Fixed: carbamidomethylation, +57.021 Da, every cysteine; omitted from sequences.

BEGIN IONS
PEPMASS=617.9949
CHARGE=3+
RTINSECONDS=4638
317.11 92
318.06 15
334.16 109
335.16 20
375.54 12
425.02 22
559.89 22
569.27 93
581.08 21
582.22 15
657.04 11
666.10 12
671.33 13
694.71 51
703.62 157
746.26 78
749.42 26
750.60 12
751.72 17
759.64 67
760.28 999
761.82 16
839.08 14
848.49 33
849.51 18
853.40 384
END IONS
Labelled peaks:
y2-NH3	317.11
y2	334.16
b8²⁺	425.02
b17³⁺	569.27
b12²⁺	581.08
b15²⁺	703.62
b7	749.42
b7 iso1	750.60
b16²⁺	760.28
b8	848.49
b8 iso1	849.51
b17²⁺	853.40
Candidate: TGIHRAIVPSGASTGIWE
ID confidence: high, 90%
PTMs: none; Molecular formula: C82H130N24O25; Calculated mass: 1850.9639 Da; Explained intensity: 84%; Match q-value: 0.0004; Protein match: Enolase 1-1 (eno101, P40370); Organism: Schizosaccharomyces pombe; Measured neutral mass: 1850.963 Da; Order taken from the database: T1-I7, P9-A12, S13-G15

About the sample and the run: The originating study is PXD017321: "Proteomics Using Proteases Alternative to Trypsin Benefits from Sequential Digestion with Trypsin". Sample organism: Schizosaccharomyces pombe OY26. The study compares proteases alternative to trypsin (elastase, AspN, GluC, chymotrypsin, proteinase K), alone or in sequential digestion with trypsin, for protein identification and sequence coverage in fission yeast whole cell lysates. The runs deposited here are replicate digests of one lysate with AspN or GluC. Experimental condition: strain: oy26; material: whole cell lysate; extract: in-gel digest with GluC. Digestion enzyme: Glu-C. Which instrument and fragmentation? LTQ Orbitrap Elite and CID. Low-resolution MS/MS; allow 0.5 m/z on fragment masses.